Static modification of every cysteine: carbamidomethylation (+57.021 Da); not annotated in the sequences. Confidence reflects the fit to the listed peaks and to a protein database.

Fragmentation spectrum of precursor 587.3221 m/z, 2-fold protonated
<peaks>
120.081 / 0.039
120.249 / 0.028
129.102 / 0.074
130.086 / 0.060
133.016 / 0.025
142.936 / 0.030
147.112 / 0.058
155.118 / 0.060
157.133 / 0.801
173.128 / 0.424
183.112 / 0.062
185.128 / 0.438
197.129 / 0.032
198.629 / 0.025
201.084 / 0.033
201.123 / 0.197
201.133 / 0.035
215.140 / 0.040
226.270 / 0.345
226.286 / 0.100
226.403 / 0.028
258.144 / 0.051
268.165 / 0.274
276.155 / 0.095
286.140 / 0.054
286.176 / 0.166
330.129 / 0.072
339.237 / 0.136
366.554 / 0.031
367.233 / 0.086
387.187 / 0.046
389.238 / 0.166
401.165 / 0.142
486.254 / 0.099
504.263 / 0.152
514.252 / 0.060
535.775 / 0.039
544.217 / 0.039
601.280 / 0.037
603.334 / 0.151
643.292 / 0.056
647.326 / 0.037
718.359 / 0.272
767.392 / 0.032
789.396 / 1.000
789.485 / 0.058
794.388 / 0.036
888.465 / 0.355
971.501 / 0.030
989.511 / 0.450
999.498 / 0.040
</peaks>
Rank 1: ALTVADVDLEK - 0.99
Modifications: none
Error: +0.7 ppm
Intensity explained: 82%
Bonds covered: 9 of 10
Organism: Chlamydomonas reinhardtii
Observed mass: 1172.630 Da
What each peak is:
  129.102 y1-H2O
  130.086 y1-NH3
  147.112 y1
  157.133 a2
  173.128 internal TV-CO
  183.112 internal TV-H2O
  185.128 b2
  197.129 internal LT-H2O
  201.123 internal TV
  215.140 internal LT
  258.144 y2-H2O
  268.165 b3-H2O
  276.155 y2
  286.140 internal VAD
  286.176 b3
  330.129 internal DVD
  367.233 b4-H2O
  387.187 internal TVAD
  389.238 y3
  401.165 internal ADVD
  486.254 y4-H2O
  504.263 y4
  603.334 y5
  718.359 y6
  767.392 b8-H2O
  789.396 y7
  888.465 y8
  971.501 y9-H2O
  989.511 y9

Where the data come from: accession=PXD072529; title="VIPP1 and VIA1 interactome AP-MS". Organisms in this study: Synechocystis sp. PCC 6803 and Chlamydomonas reinhardtii. Recorded for this sample: extract: co-immunoprecipitation eluate, in-gel trypsin digest. enzyme=trypsin. Fragmentation mode: HCD.